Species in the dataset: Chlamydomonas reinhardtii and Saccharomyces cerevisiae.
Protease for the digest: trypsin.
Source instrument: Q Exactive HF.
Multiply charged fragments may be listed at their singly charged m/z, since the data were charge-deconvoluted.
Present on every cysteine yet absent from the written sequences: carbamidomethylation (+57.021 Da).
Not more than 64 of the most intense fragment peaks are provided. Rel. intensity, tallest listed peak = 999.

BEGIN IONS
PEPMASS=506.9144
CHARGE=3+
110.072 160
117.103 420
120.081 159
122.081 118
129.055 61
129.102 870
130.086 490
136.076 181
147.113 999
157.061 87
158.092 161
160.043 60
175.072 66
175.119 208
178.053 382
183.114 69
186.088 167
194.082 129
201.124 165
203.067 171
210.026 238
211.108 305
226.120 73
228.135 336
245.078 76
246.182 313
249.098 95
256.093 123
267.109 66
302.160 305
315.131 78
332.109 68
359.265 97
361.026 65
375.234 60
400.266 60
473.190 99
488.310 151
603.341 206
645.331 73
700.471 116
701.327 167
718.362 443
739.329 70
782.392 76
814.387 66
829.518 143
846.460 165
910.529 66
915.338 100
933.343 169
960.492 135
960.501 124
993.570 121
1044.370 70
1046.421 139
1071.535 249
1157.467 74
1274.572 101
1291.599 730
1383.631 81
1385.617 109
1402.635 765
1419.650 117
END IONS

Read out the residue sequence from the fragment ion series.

Precursor record: m/z 506.9144 | charge 3+ | neutral mass 1517.721 Da.

y series | from C-terminus | start H2O + H+ (19.018):
y1 147.113: +128.095 = K
y2 246.182: +99.069 = V
y3 359.265: +113.083 = L/I
y4 488.310: +129.045 = E
y5 603.341: +115.031 = D
y6 718.362: +115.021 = D
y7 846.460: +128.098 = K
y8 960.501: +114.041 = N
y? 1291.599: +331.098 = a gap, left open
y? 1419.650: +128.051 = Q
Mass difference, last y ion to MH+: 99.08 = V

Reading, N- to C-terminus: VQ{331.098}NKDDELVK (unresolved stretches are given as masses). L is written for L/I.

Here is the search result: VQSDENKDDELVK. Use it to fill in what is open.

SDE accounts for the 331.098 gap (calc. 331.102).
Its calculated mass is 1517.721 Da, and the precursor gives 1517.721.

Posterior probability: 0.99
Labelled peaks:
147.113 y1
129.102 y1-H2O
1402.635 y12-NH3
1291.599 y11
130.086 y1-NH3
718.362 y6
228.135 b2
246.182 y2
211.108 b2-NH3
1071.535 y9-H2O
603.341 y5
203.067 int SD
846.460 y7
488.310 y4
960.501 y8
1419.650 y12
1274.572 y11-NH3
473.190 int DDEL
359.265 y3
245.078 int DE
332.109 int SDE
175.072 int SD-CO